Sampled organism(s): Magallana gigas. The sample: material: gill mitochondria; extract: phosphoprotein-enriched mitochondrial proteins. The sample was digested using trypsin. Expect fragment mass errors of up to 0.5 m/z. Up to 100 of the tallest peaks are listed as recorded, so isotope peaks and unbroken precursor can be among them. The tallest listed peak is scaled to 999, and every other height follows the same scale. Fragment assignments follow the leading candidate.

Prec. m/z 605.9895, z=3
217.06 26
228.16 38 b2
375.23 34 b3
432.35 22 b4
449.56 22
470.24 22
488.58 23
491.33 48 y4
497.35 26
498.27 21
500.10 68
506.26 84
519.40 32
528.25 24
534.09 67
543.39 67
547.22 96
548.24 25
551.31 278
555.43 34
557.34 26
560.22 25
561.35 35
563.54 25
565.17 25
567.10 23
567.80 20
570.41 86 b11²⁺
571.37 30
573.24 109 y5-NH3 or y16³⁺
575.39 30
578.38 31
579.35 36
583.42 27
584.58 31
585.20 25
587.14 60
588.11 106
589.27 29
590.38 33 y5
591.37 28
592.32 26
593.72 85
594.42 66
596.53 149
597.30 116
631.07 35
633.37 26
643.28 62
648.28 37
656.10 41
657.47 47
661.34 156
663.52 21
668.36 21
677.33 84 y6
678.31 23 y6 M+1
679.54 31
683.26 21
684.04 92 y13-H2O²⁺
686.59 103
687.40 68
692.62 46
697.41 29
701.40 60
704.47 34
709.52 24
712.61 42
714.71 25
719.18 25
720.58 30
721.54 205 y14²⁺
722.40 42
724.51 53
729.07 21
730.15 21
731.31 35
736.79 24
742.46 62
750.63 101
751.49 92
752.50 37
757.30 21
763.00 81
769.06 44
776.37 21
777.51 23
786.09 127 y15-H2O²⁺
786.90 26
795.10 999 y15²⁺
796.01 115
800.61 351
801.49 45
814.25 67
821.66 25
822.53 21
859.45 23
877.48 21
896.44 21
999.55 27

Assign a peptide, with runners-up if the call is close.
VKFGALDATVHSVMANR - 0.99

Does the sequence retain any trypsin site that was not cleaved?
1 altogether: after K2.

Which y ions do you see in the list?
y4, y5, y6, y14 and y15.

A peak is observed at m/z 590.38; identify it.
The signal at m/z 590.38 corresponds to y5, namely the last 5 residues (VMANR), charge 1+.

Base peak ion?
The peak at m/z 795.10 belongs to y15²⁺, i.e. the last 15 residues (FGALDATVHSVMANR), charge 2+.